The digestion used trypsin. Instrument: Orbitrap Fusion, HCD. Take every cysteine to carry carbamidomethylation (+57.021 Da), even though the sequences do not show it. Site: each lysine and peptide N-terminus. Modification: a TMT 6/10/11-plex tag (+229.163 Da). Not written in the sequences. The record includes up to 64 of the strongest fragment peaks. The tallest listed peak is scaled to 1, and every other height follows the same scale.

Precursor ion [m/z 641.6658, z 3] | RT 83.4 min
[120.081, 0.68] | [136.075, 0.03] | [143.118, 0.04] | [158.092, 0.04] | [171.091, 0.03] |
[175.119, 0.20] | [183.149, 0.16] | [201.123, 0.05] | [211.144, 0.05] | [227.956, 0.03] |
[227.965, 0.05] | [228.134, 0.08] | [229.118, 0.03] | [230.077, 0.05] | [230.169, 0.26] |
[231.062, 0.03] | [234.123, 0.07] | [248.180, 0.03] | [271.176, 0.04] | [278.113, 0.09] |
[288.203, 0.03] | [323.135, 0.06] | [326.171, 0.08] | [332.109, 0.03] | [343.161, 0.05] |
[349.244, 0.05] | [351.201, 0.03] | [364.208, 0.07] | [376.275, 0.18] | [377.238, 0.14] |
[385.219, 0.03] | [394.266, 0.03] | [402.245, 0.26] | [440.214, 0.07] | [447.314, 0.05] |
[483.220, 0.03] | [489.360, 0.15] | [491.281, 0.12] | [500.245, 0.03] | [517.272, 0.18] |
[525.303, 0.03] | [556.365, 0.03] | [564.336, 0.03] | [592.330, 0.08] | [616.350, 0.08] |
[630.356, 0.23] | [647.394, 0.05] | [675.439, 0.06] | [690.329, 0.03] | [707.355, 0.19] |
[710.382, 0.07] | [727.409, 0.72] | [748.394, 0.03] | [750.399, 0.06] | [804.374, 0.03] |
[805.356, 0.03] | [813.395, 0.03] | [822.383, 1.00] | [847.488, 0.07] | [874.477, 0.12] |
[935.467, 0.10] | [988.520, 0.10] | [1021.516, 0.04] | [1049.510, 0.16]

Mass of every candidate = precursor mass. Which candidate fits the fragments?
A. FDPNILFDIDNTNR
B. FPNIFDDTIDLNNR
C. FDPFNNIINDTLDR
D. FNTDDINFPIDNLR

FNTDDINFPIDNLR, labeled D. Count of matched b and y ions: 2 for A, 2 for B, 2 for C and 16 for D.

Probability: 0.99
Explained peaks:
* 175.119 = y1
* 288.203 = y2
* 402.245 = y3
* 517.272 = y4
* 630.356 = y5
* 727.409 = y6
* 364.208 = y6^2
* 874.477 = y7
* 988.520 = y8
* 377.238 = b1
* 491.281 = b2
* 592.330 = b3
* 707.355 = b4
* 822.383 = b5
* 935.467 = b6
* 1049.510 = b7
* 158.092 = y1-NH3
* 271.176 = y2-NH3
* 385.219 = y3-NH3
* 500.245 = y4-NH3
* 710.382 = y6-NH3
* 690.329 = b4-NH3
* 804.374 = b5-H2O
* 805.356 = b5-NH3
* 349.244 = a1
* 564.336 = a3
* 1021.516 = a7
* 183.149 = int PI-CO
* 201.123 = int DI-CO
* 211.144 = int PI
* 228.134 = int IN
* 229.118 = int DI
* 230.077 = int DN
* 231.062 = int DD
* 326.171 = int PID
* 332.109 = int TDD
* 343.161 = int DIN
* 440.214 = int PIDN
* 120.081 = imm(F)
* 230.169 = cleaved tag